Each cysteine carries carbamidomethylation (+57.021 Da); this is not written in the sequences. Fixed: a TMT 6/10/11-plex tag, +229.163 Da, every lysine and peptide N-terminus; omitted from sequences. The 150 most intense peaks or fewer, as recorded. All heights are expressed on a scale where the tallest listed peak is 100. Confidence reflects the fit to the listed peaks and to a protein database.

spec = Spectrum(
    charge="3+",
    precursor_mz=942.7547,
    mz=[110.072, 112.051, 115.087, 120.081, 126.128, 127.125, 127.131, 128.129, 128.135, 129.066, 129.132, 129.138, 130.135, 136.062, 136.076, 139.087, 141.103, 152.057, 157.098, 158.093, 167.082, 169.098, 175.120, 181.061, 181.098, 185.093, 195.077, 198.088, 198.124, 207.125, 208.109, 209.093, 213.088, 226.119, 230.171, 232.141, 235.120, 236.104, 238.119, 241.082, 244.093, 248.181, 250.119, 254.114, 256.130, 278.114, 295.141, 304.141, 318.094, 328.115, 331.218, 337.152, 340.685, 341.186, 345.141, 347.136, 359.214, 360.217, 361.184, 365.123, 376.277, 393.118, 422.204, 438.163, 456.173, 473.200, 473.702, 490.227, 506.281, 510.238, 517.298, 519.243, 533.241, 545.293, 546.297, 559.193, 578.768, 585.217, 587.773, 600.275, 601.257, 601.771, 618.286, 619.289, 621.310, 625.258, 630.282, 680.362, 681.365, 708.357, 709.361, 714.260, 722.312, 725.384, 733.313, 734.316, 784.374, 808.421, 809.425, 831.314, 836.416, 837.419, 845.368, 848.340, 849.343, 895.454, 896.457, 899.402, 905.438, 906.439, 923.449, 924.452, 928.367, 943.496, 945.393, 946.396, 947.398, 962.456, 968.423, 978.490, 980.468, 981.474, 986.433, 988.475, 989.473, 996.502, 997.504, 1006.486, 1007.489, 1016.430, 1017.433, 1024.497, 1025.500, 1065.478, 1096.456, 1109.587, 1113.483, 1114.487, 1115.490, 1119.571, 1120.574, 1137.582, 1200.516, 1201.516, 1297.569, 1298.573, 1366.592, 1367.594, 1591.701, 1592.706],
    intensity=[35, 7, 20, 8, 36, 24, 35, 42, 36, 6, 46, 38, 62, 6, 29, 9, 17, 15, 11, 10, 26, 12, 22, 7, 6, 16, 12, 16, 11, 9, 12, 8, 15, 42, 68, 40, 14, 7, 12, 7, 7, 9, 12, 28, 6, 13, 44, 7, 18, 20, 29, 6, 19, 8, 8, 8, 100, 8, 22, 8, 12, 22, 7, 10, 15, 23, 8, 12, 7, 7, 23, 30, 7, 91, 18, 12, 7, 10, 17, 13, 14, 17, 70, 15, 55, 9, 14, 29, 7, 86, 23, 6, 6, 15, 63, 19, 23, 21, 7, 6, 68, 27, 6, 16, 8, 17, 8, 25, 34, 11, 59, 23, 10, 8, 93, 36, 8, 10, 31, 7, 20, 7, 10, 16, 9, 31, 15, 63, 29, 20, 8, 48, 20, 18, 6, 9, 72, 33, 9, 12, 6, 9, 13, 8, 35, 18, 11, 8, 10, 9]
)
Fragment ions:
y1: 175.120
y2: 232.141
y3: 361.184
y3 2+: 181.098
y4: 490.227
y5: 618.286
y6: 733.313
y7: 848.340
y8: 945.393
y8 2+: 473.200
y9: 1016.430
y10: 1113.483
y11: 1200.516
y12: 1297.569
b1: 359.214
b2: 545.293
b3: 708.357
b4: 836.416
b5: 923.449
b6: 1024.497
b7: 1137.582
y1-NH3: 158.093
y5-H2O: 600.275
y5-NH3: 601.257
y7-NH3: 831.314
y8-NH3: 928.367
y10-NH3: 1096.456
y13-H3PO4: 1366.592
y15-H3PO4: 1591.701
b5-H2O: 905.438
b6-H2O: 1006.486
b7-H2O: 1119.571
a1: 331.218
a2: 517.298
a3: 680.362
a4: 808.421
a5: 895.454
a6: 996.502
a7: 1109.587
PA-CO internal: 141.103
PS-CO internal: 157.098
PS-H2O internal: 167.082
PA internal: 169.098
PS internal: 185.093
PQ-CO internal: 198.124
PD internal: 213.088
PQ internal: 226.119
SPA-H2O internal: 238.119
DQ internal: 244.093
SPA internal: 256.130
PDD internal: 328.115
PQS(+79.97) internal: 393.118
PDDQ internal: 456.173
PDDQE internal: 585.217
PDDQEE internal: 714.260
imm Y: 136.076
cleaved tag: 230.171
tag reporter: 126.128
tag reporter: 127.125
tag reporter: 127.131
tag reporter: 128.129
tag reporter: 128.135
tag reporter: 129.132
tag reporter: 129.138
tag reporter: 130.135
b1 isotope: 360.217
y8 2+ isotope: 473.702
b2 isotope: 546.297
y5 isotope: 619.289
a3 isotope: 681.365
b3 isotope: 709.361
y6 isotope: 734.316
a4 isotope: 809.425
b4 isotope: 837.419
y7 isotope: 849.343
a5 isotope: 896.457
b5-H2O isotope: 906.439
b5 isotope: 924.452
y8 isotope: 946.396
y8 2nd isotope: 947.398
a6 isotope: 997.504
b6-H2O isotope: 1007.489
y9 isotope: 1017.433
b6 isotope: 1025.500
y10 isotope: 1114.487
y10 2nd isotope: 1115.490
b7-H2O isotope: 1120.574
y11 isotope: 1201.516
y12 isotope: 1298.573
y13-H3PO4 isotope: 1367.594
y15-H3PO4 isotope: 1592.706
Top candidate: EWYQSTIPQS(+79.97)PSPAPDDQEEGR
Confidence: good, 95%
PTMs: phosphorylation on S10; Precursor error: +1.4 ppm; Bond coverage: 19 of 21; Protein match: 3',5'-cyclic-AMP phosphodiesterase 4D (Pde4d, Q01063); Protein positions: 645-666; Organism: Mus musculus; Observed mass: 2825.242 Da

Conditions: The sample comes from Mus musculus. Sample details: strain: C57BL/6J; material: pancreatic islets.